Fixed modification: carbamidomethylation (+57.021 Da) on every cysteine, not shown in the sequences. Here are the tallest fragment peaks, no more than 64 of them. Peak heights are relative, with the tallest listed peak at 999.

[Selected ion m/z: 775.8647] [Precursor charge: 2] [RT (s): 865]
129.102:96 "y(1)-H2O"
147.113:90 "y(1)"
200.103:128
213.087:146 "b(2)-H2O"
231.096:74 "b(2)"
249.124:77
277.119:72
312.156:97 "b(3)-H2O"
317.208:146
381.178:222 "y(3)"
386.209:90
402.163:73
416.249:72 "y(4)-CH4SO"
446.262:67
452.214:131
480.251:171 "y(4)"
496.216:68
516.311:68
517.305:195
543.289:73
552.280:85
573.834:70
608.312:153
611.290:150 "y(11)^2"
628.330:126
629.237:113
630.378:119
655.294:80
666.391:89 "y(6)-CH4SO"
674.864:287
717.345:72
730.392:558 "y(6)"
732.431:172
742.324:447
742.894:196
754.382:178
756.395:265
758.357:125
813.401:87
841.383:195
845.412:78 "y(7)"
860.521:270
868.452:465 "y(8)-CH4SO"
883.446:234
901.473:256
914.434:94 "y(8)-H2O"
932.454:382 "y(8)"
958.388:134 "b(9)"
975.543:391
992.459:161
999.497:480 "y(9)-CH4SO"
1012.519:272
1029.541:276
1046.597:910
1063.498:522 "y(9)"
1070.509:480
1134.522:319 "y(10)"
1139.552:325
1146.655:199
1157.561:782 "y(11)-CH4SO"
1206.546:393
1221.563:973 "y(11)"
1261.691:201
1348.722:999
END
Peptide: ETVSAMSDHIVM(ox)SK 99%
Mods: oxidation on M12 | Chemical formula: C63H107N17O24S2 | Monoisotopic mass: 1549.7116 Da | Matched intensity: 39% | Backbone bonds with an ion: 11 of 13 | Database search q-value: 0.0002 | From protein: Elongation factor Tu, chloroplastic (PPAR00522_LOCUS3207, A0A6U0UDS7) | Neutral mass: 1549.715 Da | Residues whose order the peaks leave open: E1-T2, M12-S13

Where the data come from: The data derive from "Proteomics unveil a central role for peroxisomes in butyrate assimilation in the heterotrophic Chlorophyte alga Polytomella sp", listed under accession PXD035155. Sample: Polytomella sp. SAG 198.80. Conditions of this sample: strain: SAG 198.80; material: cells; medium: HAP medium with acetate (1 gC/L); time: exponential growth phase. Enzyme used for proteolysis: trypsin. The instrument used was Q Exactive HF.